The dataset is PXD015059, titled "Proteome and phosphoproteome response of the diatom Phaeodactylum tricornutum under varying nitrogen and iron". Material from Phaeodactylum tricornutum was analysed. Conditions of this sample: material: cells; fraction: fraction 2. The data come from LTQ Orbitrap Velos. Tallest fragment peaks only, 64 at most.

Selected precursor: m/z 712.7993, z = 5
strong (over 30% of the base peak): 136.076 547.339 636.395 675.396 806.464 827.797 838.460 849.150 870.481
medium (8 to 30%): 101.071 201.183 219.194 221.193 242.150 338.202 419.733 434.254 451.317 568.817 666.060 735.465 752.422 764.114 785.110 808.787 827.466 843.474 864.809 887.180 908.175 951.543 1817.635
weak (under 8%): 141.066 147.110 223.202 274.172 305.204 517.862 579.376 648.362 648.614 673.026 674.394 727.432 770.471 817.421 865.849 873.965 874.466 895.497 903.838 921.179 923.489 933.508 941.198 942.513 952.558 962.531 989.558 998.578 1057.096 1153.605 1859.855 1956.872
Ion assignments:
y1: 451.32
y3: 579.38
y4: 636.40
y5: 735.47
y13(2+): 998.58
y13(3+): 666.06
y16(3+): 785.11
y17(3+): 808.79
y18(3+): 827.80
y19(3+): 870.48
y20(3+): 908.18
y21(3+): 962.53
b1: 434.25
b2: 547.34
b3: 675.40
b4: 838.46
b5: 951.54
b19(3+): 942.51
int LQ: 242.15
Imm-Q: 101.07
Imm-Y: 136.08
b5 isotope: 952.56
Ranking:
1. [iTRAQ8plex]-ELQYLQGAVEEPK[iTRAQ8plex]RPM[Oxidation]M[Oxidation]AIVGGAK[iTRAQ8plex]: tentative
2. [iTRAQ8plex]-ELQYLQGAVEEP[Oxidation]K[iTRAQ8plex]RPMM[Oxidation]AIVGGAK[iTRAQ8plex]: doubtful
3. [iTRAQ8plex]-ELQYLQGAVEEPK[iTRAQ8plex]RP[Oxidation]MM[Oxidation]AIVGGAK[iTRAQ8plex]: doubtful
4. [iTRAQ8plex]-ELQYLQGAVEEP[Oxidation]K[iTRAQ8plex]RPM[Oxidation]MAIVGGAK[iTRAQ8plex]: doubtful
Same sequence; the site is what is uncertain.
Observed mass: 3558.960 Da